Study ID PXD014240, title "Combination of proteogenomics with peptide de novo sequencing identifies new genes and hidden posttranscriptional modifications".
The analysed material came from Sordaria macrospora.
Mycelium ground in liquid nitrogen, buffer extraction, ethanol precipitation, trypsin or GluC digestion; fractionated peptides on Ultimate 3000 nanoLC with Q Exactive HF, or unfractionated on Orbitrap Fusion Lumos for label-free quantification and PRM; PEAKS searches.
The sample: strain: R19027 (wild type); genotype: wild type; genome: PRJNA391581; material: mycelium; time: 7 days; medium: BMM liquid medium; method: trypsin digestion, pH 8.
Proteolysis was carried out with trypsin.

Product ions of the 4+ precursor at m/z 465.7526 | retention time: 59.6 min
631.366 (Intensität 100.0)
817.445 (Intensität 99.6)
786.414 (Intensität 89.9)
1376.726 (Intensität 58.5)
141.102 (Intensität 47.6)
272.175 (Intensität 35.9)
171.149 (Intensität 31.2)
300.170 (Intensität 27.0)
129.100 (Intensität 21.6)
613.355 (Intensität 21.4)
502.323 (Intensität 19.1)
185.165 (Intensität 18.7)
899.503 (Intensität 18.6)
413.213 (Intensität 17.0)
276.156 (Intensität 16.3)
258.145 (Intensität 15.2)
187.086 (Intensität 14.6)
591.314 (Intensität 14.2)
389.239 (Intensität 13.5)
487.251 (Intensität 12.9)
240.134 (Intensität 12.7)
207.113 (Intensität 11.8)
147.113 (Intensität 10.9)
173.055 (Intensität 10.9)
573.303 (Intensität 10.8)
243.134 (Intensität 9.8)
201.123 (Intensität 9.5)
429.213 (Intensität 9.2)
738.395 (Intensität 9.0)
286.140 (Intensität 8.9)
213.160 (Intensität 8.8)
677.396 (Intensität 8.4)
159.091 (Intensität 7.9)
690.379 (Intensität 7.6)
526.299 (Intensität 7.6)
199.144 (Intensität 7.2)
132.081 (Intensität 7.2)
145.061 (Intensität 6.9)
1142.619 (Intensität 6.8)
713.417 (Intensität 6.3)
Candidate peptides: {"GDIVVSFDKLPYLHEK": 0.99}
Chemical formula: C87H134N20O25 | Mass error: -0.9 ppm | Backbone bonds with an ion: 11 of 15 | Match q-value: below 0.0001 | Protein: Glutamate--tRNA ligase, mitochondrial (SMACR_01900, A0A8S8ZYM0) | Protein positions: 329-344 | Precursor neutral mass: 1858.981 Da
Annotated peaks: y1 = 147.113; y2 = 276.156; y3 = 413.213; y3^2+ = 207.113; y4 = 526.299; y6 = 786.414; y7 = 899.503; y9 = 1142.619; y11 = 1376.726; y12^2+ = 738.395; b2 = 173.055; b3 = 286.140; a2 = 145.061; a3 = 258.145
Likely interfering peptide: LWELLEK [z=2] - b2 = 300.170; y3 = 389.239; b3 = 429.213; y4 = 502.323; y5 = 631.366; y6 = 817.445